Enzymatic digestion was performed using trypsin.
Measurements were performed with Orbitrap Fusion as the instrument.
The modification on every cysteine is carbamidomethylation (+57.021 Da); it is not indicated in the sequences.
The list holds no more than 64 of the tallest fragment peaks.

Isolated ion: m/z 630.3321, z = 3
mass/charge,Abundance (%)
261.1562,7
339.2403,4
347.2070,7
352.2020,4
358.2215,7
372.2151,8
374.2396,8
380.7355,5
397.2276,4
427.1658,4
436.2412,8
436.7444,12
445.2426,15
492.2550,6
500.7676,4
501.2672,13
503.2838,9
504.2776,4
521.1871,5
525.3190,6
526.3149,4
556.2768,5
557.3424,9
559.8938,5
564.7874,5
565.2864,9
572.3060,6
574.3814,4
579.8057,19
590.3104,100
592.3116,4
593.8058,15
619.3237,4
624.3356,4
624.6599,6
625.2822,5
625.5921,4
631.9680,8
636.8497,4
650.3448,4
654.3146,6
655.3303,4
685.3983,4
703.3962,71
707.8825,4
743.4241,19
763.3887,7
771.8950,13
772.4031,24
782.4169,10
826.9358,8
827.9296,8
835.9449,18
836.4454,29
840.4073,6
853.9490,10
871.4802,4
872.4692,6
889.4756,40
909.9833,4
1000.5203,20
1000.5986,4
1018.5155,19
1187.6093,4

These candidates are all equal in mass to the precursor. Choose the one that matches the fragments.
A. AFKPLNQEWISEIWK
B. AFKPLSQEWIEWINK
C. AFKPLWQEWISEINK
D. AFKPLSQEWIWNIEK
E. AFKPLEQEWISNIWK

C

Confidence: 0.99
Ions assigned:
y5: 590.3104
y6: 703.3962
y7: 889.4756
y13(2+)+i: 836.4454
y12(2+)+i: 772.4031
b8: 1000.5203
b6: 743.4241
y8: 1018.5155
y13(2+): 835.9449
y7(2+): 445.2426
b9(2+): 593.8058
y12(2+): 771.8950
y4: 503.2838
b5: 557.3424
y9-17(2+): 565.2864
b7(2+): 436.2412
y3: 374.2396
y13-18(2+): 826.9358
b6(2+): 372.2151
y12-17(2+): 763.3887
b3: 347.2070
y2: 261.1562
b8-17(2+): 492.2550
precursor-17(3+): 624.6599
y5-18: 572.3060
int. PLWQEW: 840.4073
int. KPLW: 525.3190
y9-18(2+): 564.7874
b7: 871.4802
precursor-18(3+): 624.3356
y6(2+): 352.2020
b10(2+): 650.3448
b8(2+): 500.7676
int. KPL: 339.2403